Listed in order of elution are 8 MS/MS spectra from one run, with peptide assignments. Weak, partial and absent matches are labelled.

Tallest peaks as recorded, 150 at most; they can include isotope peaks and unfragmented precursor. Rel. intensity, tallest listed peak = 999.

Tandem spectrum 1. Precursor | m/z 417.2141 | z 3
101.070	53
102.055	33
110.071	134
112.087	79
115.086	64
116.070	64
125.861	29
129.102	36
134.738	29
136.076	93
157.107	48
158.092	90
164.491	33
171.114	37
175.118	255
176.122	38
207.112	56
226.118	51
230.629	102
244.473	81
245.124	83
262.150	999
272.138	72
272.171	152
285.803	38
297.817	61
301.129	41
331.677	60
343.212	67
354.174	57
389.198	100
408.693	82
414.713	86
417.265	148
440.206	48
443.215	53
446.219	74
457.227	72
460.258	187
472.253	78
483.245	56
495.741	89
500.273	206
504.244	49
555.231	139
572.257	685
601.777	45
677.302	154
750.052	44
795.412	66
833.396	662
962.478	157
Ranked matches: not identified
Measured neutral mass: 1248.620 Da

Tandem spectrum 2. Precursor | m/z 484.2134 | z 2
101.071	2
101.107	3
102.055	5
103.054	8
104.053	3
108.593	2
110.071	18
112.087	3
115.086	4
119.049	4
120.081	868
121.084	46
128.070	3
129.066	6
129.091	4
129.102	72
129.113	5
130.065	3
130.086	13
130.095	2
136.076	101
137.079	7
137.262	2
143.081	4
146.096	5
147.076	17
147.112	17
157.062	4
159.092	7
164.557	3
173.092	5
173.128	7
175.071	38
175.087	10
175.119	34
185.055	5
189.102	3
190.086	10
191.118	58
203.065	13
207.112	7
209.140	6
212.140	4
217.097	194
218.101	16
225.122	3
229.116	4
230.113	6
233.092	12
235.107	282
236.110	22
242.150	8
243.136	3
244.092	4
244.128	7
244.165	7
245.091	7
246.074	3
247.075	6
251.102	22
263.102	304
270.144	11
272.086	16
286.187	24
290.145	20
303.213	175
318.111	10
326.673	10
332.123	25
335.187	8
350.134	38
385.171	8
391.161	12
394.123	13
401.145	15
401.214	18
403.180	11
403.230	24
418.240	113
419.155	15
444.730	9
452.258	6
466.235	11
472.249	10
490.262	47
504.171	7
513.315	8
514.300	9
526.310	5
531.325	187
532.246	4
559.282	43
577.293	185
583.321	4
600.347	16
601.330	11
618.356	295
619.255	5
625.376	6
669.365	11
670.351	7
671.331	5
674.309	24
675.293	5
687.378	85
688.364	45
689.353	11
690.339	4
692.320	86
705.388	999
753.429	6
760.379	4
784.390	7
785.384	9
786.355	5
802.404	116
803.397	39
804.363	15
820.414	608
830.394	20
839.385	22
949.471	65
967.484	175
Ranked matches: not identified
Measured neutral mass: 966.412 Da

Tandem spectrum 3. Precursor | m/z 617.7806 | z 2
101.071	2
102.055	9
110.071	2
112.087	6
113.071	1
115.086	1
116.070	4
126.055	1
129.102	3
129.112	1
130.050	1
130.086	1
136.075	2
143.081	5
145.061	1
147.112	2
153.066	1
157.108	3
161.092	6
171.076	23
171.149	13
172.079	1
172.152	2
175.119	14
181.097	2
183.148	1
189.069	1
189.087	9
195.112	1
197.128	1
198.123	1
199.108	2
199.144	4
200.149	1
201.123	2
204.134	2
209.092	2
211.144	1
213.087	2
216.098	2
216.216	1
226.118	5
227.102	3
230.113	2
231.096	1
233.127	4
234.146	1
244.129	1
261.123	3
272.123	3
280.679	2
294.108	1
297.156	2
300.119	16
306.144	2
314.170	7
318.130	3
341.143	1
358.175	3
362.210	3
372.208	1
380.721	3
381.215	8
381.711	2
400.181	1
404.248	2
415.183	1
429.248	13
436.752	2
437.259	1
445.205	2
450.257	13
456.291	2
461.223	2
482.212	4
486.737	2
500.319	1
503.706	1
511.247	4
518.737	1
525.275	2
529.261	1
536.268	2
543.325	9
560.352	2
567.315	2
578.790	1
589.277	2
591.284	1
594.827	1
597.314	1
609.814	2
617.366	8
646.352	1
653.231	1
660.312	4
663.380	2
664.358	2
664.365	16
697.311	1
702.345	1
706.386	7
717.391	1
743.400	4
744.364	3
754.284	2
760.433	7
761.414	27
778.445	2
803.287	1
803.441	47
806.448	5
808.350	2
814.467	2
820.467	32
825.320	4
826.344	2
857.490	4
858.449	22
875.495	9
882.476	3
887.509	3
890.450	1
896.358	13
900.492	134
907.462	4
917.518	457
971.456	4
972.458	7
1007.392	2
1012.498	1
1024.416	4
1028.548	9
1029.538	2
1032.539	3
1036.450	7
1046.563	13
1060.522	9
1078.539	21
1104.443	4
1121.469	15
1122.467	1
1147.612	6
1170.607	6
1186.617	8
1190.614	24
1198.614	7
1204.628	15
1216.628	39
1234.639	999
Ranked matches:
  IPQAATC[Carbamidomethyl]C[Carbamidomethyl]GEK - 0.60
  something unlisted - 0.40
Measured neutral mass: 1233.547 Da
Ions assigned:
101.071  immonium Q
102.055  immonium E
129.102  y1-H2O
130.086  y1-NH3
147.112  y1
183.148  a2
211.144  b2
503.706  y9-H2O++
653.231  y5
754.284  y6
825.320  y7
896.358  y8
1007.392  y9-NH3
1024.416  y9
1104.443  y10-NH3
1121.469  y10
1122.467  y10 13C

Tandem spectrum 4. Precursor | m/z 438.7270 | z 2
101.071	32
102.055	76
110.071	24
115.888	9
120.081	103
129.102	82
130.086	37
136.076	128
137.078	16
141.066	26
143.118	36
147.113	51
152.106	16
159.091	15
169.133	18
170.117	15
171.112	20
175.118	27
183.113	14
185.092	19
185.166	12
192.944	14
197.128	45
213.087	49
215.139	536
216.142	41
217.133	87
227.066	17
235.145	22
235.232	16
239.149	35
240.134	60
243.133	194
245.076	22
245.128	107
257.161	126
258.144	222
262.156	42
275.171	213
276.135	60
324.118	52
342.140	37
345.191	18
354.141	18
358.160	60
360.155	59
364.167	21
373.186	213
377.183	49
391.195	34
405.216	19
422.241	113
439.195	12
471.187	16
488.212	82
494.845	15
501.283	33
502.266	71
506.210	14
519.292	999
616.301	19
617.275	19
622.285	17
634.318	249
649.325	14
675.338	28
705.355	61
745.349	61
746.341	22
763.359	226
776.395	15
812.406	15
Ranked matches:
  LEDPFQK - 0.98
Cleavages seen: 6 of 6
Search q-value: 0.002
Measured neutral mass: 875.439 Da
Order not fixed by the main ion series: none
Ions assigned:
101.071  immonium Q
102.055  immonium E
120.081  immonium F
129.102  y1-H2O
130.086  y1-NH3
147.113  y1
185.092  DP-CO internal
213.087  DP internal
215.139  a2
216.142  a2 13C
217.133  PF-CO internal
227.066  ED-H2O internal
243.133  b2
245.076  ED internal
245.128  PF internal
257.161  y2-H2O
258.144  y2-NH3
275.171  y2
276.135  FQ internal
358.160  b3
360.155  DPF internal
373.186  PFQ internal
405.216  y3-NH3
422.241  y3
488.212  DPFQ internal
501.283  y4-H2O
502.266  y4-NH3
519.292  y4
616.301  y5-H2O
634.318  y5
745.349  y6-H2O
746.341  y6-NH3
763.359  y6

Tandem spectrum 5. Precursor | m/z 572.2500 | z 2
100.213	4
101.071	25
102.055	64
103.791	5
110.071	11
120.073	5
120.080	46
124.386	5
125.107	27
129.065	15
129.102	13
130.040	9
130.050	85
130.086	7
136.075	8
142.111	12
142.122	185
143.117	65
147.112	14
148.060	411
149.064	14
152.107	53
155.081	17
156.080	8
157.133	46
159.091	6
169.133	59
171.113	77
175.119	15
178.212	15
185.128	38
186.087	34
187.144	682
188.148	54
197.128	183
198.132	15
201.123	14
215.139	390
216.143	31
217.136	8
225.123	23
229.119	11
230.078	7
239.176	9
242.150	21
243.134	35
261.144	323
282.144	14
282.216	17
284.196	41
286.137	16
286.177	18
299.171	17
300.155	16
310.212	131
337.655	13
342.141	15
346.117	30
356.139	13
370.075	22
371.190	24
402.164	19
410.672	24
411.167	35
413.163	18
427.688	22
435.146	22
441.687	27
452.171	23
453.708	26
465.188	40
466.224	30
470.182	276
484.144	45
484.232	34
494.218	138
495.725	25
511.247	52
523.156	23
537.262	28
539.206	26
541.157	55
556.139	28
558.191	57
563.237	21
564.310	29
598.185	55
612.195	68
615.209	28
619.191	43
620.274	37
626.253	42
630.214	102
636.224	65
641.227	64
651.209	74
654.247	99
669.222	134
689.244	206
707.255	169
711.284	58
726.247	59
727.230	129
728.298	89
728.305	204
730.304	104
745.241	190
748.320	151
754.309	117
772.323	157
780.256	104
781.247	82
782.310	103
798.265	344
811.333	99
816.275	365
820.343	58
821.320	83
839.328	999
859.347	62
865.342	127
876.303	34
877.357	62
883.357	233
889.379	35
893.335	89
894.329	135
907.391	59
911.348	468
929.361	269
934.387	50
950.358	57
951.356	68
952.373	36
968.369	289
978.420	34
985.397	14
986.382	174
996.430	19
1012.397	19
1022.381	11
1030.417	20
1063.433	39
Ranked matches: not identified
Measured neutral mass: 1142.485 Da

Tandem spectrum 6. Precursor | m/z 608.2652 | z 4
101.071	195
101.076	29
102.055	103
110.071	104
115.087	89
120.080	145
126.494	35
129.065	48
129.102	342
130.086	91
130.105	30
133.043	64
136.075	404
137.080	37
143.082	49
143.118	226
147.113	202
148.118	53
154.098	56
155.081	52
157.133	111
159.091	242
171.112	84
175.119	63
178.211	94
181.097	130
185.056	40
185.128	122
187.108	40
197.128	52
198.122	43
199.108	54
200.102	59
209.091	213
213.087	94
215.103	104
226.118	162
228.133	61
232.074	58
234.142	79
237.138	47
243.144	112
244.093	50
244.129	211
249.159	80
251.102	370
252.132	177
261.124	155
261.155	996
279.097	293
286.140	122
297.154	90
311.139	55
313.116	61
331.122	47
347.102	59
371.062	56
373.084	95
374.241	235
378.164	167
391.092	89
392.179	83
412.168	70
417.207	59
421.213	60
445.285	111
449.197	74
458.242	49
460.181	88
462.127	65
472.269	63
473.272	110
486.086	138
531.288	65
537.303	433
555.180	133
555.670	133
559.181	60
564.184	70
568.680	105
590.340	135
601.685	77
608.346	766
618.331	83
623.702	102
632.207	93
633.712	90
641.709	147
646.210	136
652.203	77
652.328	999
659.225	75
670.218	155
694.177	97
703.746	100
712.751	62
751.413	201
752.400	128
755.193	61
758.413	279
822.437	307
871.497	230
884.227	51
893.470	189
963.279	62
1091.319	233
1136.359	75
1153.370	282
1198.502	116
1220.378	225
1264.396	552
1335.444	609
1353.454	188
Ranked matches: not identified
Measured neutral mass: 2429.032 Da

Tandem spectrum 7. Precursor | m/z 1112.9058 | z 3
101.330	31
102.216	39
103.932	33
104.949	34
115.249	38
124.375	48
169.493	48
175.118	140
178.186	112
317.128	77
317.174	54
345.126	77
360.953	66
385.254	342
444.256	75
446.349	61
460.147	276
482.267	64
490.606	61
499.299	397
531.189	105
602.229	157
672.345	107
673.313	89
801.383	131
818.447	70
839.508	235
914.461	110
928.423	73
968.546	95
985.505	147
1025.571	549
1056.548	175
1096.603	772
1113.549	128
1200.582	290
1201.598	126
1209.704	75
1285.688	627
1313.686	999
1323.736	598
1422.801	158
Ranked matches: no reliable match
Measured neutral mass: 3335.696 Da

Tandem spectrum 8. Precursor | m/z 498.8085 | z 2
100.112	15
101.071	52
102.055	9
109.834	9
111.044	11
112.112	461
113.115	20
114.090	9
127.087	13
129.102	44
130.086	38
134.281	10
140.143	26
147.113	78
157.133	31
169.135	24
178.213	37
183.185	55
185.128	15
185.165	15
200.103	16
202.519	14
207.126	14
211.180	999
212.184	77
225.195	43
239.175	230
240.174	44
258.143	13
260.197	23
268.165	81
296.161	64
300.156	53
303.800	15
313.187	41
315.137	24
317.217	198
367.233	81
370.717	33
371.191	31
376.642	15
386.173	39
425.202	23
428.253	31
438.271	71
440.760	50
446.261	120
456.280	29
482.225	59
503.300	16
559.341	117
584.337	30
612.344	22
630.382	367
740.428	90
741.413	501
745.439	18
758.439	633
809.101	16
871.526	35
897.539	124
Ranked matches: no peptide assigned
Measured neutral mass: 995.602 Da

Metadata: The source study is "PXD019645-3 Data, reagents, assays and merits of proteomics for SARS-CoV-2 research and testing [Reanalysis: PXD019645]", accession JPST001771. Recorded for this sample: material: cells. Digestion: trypsin. Instrument of acquisition: Orbitrap Fusion Lumos.